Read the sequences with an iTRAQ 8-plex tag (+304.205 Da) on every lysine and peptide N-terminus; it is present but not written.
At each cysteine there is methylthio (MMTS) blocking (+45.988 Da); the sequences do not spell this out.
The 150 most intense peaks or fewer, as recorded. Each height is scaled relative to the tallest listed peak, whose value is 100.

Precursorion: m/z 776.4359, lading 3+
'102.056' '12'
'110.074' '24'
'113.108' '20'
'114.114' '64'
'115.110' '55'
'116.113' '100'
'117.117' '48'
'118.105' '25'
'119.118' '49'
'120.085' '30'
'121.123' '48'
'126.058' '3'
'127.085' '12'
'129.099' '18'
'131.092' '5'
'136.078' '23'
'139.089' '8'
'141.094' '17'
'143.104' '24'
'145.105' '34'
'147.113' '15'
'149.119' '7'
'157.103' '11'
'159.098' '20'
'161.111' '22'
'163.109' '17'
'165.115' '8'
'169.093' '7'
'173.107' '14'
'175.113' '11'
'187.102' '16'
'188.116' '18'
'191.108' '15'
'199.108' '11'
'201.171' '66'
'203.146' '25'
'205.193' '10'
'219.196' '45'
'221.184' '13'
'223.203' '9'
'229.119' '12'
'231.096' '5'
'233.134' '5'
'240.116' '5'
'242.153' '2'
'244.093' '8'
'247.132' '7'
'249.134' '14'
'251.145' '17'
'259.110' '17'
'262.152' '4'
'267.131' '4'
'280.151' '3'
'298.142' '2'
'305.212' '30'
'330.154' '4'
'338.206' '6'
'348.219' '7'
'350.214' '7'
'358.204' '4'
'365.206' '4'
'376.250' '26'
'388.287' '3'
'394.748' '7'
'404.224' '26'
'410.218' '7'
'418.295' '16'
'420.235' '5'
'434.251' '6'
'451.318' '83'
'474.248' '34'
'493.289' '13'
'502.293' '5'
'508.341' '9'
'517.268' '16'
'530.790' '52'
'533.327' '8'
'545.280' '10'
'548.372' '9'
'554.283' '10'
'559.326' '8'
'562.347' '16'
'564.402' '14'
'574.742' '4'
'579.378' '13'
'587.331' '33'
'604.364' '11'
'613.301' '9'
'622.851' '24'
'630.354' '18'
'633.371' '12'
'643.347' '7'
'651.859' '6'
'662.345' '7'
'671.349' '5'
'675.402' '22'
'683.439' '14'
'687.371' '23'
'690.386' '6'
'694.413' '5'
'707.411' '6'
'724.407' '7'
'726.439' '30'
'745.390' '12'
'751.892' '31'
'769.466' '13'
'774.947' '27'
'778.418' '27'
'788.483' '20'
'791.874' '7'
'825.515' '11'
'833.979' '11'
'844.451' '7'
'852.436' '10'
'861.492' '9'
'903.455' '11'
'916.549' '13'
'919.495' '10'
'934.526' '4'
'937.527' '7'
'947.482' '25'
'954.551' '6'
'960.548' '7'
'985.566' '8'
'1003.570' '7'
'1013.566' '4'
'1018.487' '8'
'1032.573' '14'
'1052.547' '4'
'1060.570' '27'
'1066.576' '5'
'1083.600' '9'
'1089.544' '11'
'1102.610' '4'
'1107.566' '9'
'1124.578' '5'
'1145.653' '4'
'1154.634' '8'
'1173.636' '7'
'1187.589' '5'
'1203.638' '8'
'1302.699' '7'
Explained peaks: 451.318: y1; 579.378: y2; 726.439: y3; 825.515: y4; 954.551: y5; 1083.600: y6; 1154.634: y7; 410.218: b5^2; 947.482: b7; 474.248: b7^2; 1060.570: b8; 530.790: b8^2; 587.331: b9^2; 622.851: b10^2; 687.371: b11^2; 751.892: b12^2; 562.347: y2-17; 937.527: y5-17; 1066.576: y6-17; 630.354: b3-17; 919.495: a7; 1032.573: a8; 244.093: internal ADG; 102.056: E immonium; 305.212: tag ion; 113.108: tag reporter; 114.114: tag reporter; 115.110: tag reporter; 116.113: tag reporter; 117.117: tag reporter; 118.105: tag reporter; 119.118: tag reporter; 121.123: tag reporter
What it could be: {"RADGN[Deamidated]GAIIAEEVFQK": "very likely"}
Mods: deamidation on N5
Chemical formula: C88[13C]14H167N27[15N]2O32
Calculated monoisotopic mass: 2326.2742 Da
Explained intensity: 43%
Neutral mass: 2326.286 Da
Residues the ladder does not order: R1-N5, G6-A7

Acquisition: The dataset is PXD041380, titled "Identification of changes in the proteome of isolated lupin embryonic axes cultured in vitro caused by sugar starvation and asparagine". Organisms in this study: Lupinus albus and Lupinus mutabilis. Proteolytic enzyme: trypsin. The peptides were measured on Q Exactive.